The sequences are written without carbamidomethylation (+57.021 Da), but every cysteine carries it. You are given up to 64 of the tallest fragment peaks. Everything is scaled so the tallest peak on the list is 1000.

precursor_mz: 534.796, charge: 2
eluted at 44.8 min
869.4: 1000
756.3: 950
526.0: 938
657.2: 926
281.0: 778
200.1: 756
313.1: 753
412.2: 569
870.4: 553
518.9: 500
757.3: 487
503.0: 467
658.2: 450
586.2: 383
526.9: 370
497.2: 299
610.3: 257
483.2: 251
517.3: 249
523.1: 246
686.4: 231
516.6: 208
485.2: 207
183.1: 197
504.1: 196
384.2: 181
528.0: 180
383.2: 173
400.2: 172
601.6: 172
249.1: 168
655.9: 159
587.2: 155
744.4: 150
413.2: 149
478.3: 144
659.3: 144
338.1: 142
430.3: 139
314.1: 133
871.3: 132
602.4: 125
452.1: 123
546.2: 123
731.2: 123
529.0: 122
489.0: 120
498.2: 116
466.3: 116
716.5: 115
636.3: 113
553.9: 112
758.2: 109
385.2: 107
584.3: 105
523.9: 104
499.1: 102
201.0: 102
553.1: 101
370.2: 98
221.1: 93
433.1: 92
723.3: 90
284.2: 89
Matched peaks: 338.1 is y2, 485.2 is y3, 586.2 is y4, 657.2 is y5, 756.3 is y6, 869.4 is y7, 200.1 is b2, 313.1 is b3, 412.2 is b4, 483.2 is b5, 584.3 is b6, 183.1 is b2-NH3, 526.0 is p-H2O^2, 413.2 is b4 13C, 587.2 is y4 13C, 658.2 is y5 13C, 757.3 is y6 13C, 870.4 is y7 13C
ID: AQLVATFYR - 99%
Modified residues: none | Elemental formula: C50H77N13O13 | Bonds covered: 6 of 8

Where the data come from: Proteolytic enzyme: trypsin. Fragmentation method: CID. Fragment m/z values are accurate only to about 0.5.